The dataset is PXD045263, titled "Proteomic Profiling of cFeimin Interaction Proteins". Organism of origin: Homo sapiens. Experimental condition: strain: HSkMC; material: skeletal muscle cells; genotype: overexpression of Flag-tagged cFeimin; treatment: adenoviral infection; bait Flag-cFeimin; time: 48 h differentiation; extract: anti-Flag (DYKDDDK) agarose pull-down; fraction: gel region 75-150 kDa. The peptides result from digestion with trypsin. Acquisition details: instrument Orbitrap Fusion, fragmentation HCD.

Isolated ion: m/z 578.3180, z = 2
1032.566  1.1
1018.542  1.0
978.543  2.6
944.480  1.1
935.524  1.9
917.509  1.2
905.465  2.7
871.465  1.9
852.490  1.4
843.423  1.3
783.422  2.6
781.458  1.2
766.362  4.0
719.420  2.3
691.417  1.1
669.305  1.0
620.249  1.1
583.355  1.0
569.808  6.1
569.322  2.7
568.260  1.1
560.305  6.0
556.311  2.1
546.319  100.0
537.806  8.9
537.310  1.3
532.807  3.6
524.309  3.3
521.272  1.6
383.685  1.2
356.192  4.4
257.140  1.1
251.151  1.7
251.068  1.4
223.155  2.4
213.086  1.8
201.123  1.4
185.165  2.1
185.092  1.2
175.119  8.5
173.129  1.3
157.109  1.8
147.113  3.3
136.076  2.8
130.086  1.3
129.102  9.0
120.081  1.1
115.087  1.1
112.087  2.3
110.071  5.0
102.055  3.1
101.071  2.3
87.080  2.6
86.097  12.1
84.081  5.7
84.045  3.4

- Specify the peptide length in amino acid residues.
  Residues: 10.

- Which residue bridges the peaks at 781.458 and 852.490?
  The gap comes to 71.032. The residue that fits is alanine (A), residue mass 71.037.

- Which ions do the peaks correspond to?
    86.097 imm L/I
  112.087 imm R-NH3
  157.109 y1-H2O+
  175.119 y1+
  356.192 y3-NH3+
  546.319 prec-CH4SO++
  569.808 prec-NH3++
  583.355 y5+
  719.420 b7-CH4SO+
  781.458 y7+
  783.422 b7+
  852.490 y8+
  935.524 y9-CH4SO+

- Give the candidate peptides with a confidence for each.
  1. RM(+15.99)APTPIPTR - 0.99

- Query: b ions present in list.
  b7.

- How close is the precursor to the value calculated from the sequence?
  The deviation from the calculated m/z of 578.3188 is -1.4 ppm.